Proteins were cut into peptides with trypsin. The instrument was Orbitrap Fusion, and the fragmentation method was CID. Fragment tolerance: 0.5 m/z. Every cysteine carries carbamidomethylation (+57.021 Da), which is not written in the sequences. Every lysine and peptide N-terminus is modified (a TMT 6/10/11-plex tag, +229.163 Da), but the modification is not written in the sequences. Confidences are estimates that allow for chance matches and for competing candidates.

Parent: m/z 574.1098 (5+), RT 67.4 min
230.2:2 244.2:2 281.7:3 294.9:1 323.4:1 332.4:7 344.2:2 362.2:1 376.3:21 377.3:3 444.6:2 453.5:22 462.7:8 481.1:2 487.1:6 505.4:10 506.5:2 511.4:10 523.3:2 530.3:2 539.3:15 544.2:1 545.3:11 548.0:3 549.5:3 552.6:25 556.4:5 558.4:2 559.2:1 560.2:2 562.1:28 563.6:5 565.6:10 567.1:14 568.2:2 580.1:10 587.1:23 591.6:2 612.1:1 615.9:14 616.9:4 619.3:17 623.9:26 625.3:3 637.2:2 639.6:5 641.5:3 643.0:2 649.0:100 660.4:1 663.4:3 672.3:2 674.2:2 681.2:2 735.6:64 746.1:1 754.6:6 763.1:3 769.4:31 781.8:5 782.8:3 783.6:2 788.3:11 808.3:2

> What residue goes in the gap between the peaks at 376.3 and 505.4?
A residue mass of 129.0, that of glutamate (E), matches the observed gap of 129.1.

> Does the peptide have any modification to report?
No, there is none to report.

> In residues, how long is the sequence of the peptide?
Its length is 18 residues.

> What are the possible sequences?
1. EALEHKDREDYVPYTGEK - near certain

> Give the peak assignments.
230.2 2 none
244.2 2 none
281.7 3 none
294.9 1 none
323.4 1 none
332.4 7 none
344.2 2 none
362.2 1 none
376.3 21 y1
377.3 3 y1 isotope
444.6 2 none
453.5 22 none
462.7 8 none
481.1 2 none
487.1 6 none
505.4 10 y2
506.5 2 y2 isotope
511.4 10 none
523.3 2 none
530.3 2 none
539.3 15 none
544.2 1 none
545.3 11 y3-NH3
548.0 3 none
549.5 3 none
552.6 25 none
556.4 5 none
558.4 2 none
559.2 1 none
560.2 2 none
562.1 28 none
563.6 5 none
565.6 10 none
567.1 14 none
568.2 2 none
580.1 10 none
587.1 23 none
591.6 2 none
612.1 1 none
615.9 14 b11+++
616.9 4 none
619.3 17 none
623.9 26 none
625.3 3 none
637.2 2 none
639.6 5 none
641.5 3 none
643.0 2 none
649.0 100 b12+++
660.4 1 none
663.4 3 y4
672.3 2 none
674.2 2 none
681.2 2 none
735.6 64 b14+++
746.1 1 none
754.6 6 none
763.1 3 none
769.4 31 b15+++
781.8 5 none
782.8 3 none
783.6 2 none
788.3 11 b16+++
808.3 2 none